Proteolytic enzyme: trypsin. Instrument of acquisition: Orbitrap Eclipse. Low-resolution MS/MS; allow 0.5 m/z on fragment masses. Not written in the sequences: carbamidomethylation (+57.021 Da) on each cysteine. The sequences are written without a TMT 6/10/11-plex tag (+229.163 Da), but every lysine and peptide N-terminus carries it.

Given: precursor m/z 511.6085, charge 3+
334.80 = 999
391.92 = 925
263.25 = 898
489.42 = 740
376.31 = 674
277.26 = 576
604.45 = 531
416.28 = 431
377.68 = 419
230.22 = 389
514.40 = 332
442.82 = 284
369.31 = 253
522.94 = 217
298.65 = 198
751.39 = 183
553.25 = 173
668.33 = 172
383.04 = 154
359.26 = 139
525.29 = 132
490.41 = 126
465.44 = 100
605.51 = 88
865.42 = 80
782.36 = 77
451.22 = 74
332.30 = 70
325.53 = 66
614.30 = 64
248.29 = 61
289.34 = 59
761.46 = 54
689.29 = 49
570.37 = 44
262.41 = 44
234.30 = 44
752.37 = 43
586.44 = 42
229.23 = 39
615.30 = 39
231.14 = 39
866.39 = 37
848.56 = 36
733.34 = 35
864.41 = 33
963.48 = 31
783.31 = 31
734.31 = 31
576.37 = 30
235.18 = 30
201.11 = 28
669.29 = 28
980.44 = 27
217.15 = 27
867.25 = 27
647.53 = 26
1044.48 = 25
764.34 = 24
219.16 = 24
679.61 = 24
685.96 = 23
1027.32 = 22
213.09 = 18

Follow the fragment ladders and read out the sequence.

Charge 3+ and m/z 511.6085 put the neutral mass of the precursor at 1531.804 Da.

y series, read from the C-terminus, starting from water plus a proton (19.018):
y1 376.31: +357.29 = K(+229.16)
y2 489.42: +113.11 = L/I
y3 604.45: +115.03 = D
y4 751.39: +146.94 = F
From the end of the y ladder to the whole peptide (MH+): 781.42 = a gap of unknown composition

The b-ion series, read from the N-terminus, with a start of 1.007 (one proton):
b1 359.26: +358.25 = E with the terminal +229.16
b2 416.28: +57.02 = G
b3 553.25: +136.97 = H
b4 668.33: +115.08 = D
b5 782.36: +114.03 = N
b7 1044.48: +262.12 = possibly D + F, or D + M(+15.99), or M + M, or V + Y
Last b ion to MH+ minus water: 470.32 = possibly K(+229.16) + L/I

The matched sequence, EGHDNFDLK, has a theoretical mass of 1531.804 Da. The masses do not tell L from I, so that choice is not read from the ladders.

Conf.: high
Peak labels:
277.26	b3++
334.80	b4++
359.26	b1+
376.31	y1+
383.04	b5-H2O++ or b5-NH3++
391.92	b5++
416.28	b2+
465.44	b6++
489.42	y2+
490.41	y2+ M+1
522.94	b7++
525.29	a3+
553.25	b3+
586.44	y3-H2O+
604.45	y3+
605.51	y3+ M+1
668.33	b4+
669.29	b4+ M+1
751.39	y4+
752.37	y4+ M+1
764.34	b5-H2O+
782.36	b5+
783.31	b5+ M+1
963.48	y6-NH3+
1044.48	b7+